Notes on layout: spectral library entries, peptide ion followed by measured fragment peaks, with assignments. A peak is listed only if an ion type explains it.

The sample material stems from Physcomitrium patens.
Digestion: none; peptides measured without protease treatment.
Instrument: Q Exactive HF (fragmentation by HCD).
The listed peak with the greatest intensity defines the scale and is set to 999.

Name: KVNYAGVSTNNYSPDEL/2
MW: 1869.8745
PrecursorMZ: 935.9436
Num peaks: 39
185.092 59 int(SP)
213.087 236 int(PD)
243.134 157 y2-18
245.077 81 int(DE)
261.145 61 y2
278.114 29 int(NY)
300.119 73 int(SPD)
342.130 459 int(PDE)
349.151 21 int(NYA)
358.162 28 y3-18
376.172 52 y3
429.162 147 int(SPDE)
455.215 166 y4-18
473.225 999 y4
505.278 38 b4
542.250 47 y5-18
560.258 323 y5
576.316 108 b5
633.337 28 b6
656.321 30 b12^2
691.327 21 b13-17^2
704.410 56 a7
715.383 24 b7-17
732.405 297 b7
819.438 67 b8
920.483 52 b9
1034.522 66 b10
1131.546 22 b11-17
1139.487 34 y10
1148.570 103 b11
1283.634 38 a12
1293.623 31 b12-18
1294.611 77 b12-17
1311.634 235 b12
1370.671 56 a13
1380.656 138 b13-18
1381.647 212 b13-17
1398.666 612 b13
1610.746 24 b15
Certainty: 99%